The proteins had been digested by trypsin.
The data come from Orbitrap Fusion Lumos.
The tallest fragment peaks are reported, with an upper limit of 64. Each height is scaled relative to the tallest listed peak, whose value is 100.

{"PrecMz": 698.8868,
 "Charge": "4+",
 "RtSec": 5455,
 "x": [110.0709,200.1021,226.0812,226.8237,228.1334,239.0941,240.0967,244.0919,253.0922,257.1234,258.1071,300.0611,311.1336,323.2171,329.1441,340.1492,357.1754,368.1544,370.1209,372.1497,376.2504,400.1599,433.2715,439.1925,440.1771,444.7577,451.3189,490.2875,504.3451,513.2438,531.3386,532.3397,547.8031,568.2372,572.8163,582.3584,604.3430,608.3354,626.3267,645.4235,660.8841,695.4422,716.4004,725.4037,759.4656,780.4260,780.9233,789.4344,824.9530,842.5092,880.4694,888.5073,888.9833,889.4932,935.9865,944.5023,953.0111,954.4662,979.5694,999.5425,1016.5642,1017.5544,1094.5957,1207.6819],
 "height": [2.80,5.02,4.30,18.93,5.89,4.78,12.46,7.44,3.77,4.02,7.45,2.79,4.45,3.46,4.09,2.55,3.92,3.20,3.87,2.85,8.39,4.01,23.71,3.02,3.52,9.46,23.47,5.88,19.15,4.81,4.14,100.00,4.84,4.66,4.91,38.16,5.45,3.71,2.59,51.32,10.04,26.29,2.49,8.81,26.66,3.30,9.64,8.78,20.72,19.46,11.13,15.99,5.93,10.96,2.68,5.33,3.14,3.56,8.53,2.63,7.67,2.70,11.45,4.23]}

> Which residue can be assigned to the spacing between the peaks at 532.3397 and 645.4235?
Gap: 113.0838 | Match: leucine or isoleucine (L/I) | Residue mass: 113.0841

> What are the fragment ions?
| m/z | ion |
|---|---|
| 451.32 | y1 +K[TMTpro] |
| 582.36 | y2 +M |
| 695.44 | y3 +I |
| 842.51 | y4 +F |
| 979.57 | y5 +H |
| 490.29 | y5^2 |
| 1094.60 | y6 +D |
| 547.80 | y6^2 |
| 1207.68 | y7 +I |
| 604.34 | y7^2 |
| 660.88 | y8^2 +L |
| 725.40 | y9^2 +E |
| 789.43 | y10^2 +Q |
| 824.95 | y11^2 +A |
| 888.98 | y12^2 +Q |
| 953.01 | y13^2 +Q |
| 376.25 | b1 +[TMTpro]-A |
| 433.27 | b2 +G |
| 532.34 | b3 +V |
| 645.42 | b4 +L |
| 759.47 | b5 +N |
| 888.51 | b6 +E |
| 1016.56 | b7 +Q |
| 716.40 | y9-18^2 |
| 780.43 | y10-18^2 |
| 780.92 | y10-17^2 |
| 880.47 | y12-17^2 |
| 944.50 | y13-17^2 |
| 999.54 | b7-17 |
| 504.35 | a3 |
| 200.10 | QA internal |
| 226.08 | NE-18 internal |
| 228.13 | LN internal |
| 240.10 | EQ-18 internal |
| 244.09 | NE internal |
| 253.09 | DH internal |
| 257.12 | QQ internal |
| 258.11 | EQ internal |
| 311.13 | AQE-18 internal |
| 329.14 | AQE internal |
| 357.18 | LNE internal |
| 372.15 | NEQ internal |
| 400.16 | DHF internal |
| 513.24 | IDHF internal |
| 110.07 | imm(H) |

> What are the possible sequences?
[TMTpro]-AGVLNEQQAQELIDHFIMK[TMTpro], probability 99%